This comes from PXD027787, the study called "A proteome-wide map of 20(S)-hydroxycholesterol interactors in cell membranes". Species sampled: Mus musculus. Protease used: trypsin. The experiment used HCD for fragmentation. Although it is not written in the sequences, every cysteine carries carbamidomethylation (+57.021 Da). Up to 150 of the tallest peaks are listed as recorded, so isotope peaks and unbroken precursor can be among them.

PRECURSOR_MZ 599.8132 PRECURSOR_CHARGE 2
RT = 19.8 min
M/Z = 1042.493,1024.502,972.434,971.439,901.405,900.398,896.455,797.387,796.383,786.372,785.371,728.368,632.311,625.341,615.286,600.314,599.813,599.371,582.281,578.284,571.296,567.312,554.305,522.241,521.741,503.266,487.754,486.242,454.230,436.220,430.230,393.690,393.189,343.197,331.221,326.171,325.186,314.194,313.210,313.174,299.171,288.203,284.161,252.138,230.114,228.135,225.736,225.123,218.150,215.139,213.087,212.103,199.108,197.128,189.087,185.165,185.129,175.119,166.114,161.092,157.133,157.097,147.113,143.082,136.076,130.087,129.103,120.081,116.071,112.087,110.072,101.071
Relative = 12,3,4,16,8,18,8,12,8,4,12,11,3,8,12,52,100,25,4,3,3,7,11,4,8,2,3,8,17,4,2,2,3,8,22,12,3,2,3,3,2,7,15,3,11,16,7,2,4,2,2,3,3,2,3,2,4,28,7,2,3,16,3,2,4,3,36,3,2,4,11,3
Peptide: [Gln->pyro-Glu]-QITQLEGDRR
Estimated probability: 99%
Modified residues: cyclisation to pyroglutamate on the N-terminus; Explained intensity: 47%; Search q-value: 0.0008; From protein: Syntaxin-8 (Stx8, O88983); Taxon: Mus musculus; Precursor neutral mass: 1197.612 Da; Residues the ladder does not order: Q1-I2, G7-D8
Peak annotations: Imm-Q 101.07, Imm-R-17 112.09, y(1) 175.12, a(2) 197.13, b(2) 225.12, y(2)-18 313.21, y(2)-17 314.19, int ITQ-18 325.19, b(3) 326.17, y(2) 331.22, int ITQ 343.20, b(4)-18 436.22, b(4) 454.23, y(4)-17 486.24, y(8)(2+) 487.75, y(4) 503.27, b(5) 567.31, precursor(2+) 599.81, precursor(2+) M+1 600.31, y(5)-17 615.29, y(5) 632.31, y(6)-17 728.37, b(9) 1024.50